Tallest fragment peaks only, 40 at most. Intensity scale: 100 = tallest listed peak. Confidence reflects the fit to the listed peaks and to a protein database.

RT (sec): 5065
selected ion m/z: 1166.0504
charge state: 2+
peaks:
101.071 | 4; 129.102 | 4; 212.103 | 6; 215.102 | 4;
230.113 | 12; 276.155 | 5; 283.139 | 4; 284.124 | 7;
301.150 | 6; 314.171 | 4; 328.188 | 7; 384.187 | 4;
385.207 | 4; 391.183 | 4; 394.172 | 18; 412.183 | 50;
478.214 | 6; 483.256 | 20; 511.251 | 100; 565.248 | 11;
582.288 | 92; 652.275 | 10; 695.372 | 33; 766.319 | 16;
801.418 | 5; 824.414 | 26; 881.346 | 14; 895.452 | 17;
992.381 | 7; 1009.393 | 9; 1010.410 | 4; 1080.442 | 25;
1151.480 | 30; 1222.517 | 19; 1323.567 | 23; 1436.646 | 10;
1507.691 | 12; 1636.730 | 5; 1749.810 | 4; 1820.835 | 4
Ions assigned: imm. Q = 101.071 | y1-H2O = 129.102 | internal-TQ-H2O = 212.103 | internal-TQ = 230.113 | y2 = 276.155 | internal-ATQ-H2O = 283.139 | b3 = 284.124 | internal-ATQ = 301.150 | internal-ALE = 314.171 | a4 = 384.187 | internal-ALEA = 385.207 | y3 = 391.183 | b4-H2O = 394.172 | b4 = 412.183 | y4 = 478.214 | a5 = 483.256 | b5 = 511.251 | y5 = 565.248 | b6 = 582.288 | y6 = 652.275 | b7 = 695.372 | y7 = 766.319 | b8 = 824.414 | y8 = 881.346 | b9 = 895.452 | y9-NH3 = 992.381 | y10 = 1080.442 | y11 = 1151.480 | y12 = 1222.517 | y13 = 1323.567 | y14 = 1436.646 | y15 = 1507.691 | y16 = 1636.730 | y17 = 1749.810 | y18 = 1820.835
Proposed peptide: (pyro)-QATQVALEALTAAAQDNSSSDEK
Confidence: 99%
Mods: cyclisation to pyroglutamate on the N-terminus
Monoisotopic mass: 2330.0874 Da
Intensity explained: 95%
Cleavages seen: 18 of 22
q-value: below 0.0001
Organism: Drosophila melanogaster
Neutral mass: 2330.086 Da

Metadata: Organism(s): Drosophila melanogaster. Enzyme: trypsin. The instrument was Q Exactive, and the fragmentation method was HCD.